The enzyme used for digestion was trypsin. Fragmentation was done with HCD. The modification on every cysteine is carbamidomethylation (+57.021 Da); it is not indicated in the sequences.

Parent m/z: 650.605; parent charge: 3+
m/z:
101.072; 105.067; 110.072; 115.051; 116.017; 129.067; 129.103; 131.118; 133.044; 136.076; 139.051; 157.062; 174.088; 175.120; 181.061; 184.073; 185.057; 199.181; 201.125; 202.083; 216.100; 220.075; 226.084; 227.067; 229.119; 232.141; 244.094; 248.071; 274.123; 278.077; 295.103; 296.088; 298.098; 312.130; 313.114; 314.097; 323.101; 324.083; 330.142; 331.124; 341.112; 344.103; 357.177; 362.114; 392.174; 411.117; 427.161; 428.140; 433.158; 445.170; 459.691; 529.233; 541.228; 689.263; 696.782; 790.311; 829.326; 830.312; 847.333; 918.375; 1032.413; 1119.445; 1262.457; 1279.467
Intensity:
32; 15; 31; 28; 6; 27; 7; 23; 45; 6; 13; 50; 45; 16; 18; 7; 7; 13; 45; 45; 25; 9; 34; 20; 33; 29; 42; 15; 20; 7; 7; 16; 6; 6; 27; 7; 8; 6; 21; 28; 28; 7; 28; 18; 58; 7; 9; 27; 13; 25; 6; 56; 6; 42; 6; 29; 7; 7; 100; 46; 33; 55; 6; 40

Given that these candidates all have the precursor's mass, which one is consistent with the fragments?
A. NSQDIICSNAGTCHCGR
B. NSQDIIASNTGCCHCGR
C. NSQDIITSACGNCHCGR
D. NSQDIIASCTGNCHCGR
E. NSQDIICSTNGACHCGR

NSQDIICSNAGTCHCGR (A).

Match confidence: very strong, 99%
Peak labels: [(101.072, "imm(Q)"), (110.072, "imm(H)"), (129.067, "int. AG"), (133.044, "imm(C(cam))"), (174.088, "a2"), (175.120, "y1"), (184.073, "b2-18"), (185.057, "b2-17"), (201.125, "int. DI-28"), (202.083, "b2"), (216.100, "int. SQ"), (220.075, "int. CS-28"), (229.119, "int. DI"), (232.141, "y2"), (244.094, "int. QD"), (248.071, "int. CS"), (274.123, "int. IC"), (298.098, "int. CH"), (312.130, "b3-18"), (313.114, "b3-17"), (330.142, "b3"), (331.124, "int. SQD"), (344.103, "int. CSN-18"), (357.177, "int. QDI"), (362.114, "int. CSN"), (392.174, "y3"), (427.161, "b4-18"), (428.140, "b4-17"), (445.170, "b4"), (459.691, "y8(2+)"), (529.233, "y4"), (541.228, "b5-17"), (689.263, "y5"), (696.782, "y12(2+)"), (790.311, "y6"), (829.326, "y7-18"), (830.312, "y7-17"), (847.333, "y7"), (918.375, "y8"), (1032.413, "y9"), (1119.445, "y10"), (1262.457, "y11-17"), (1279.467, "y11")]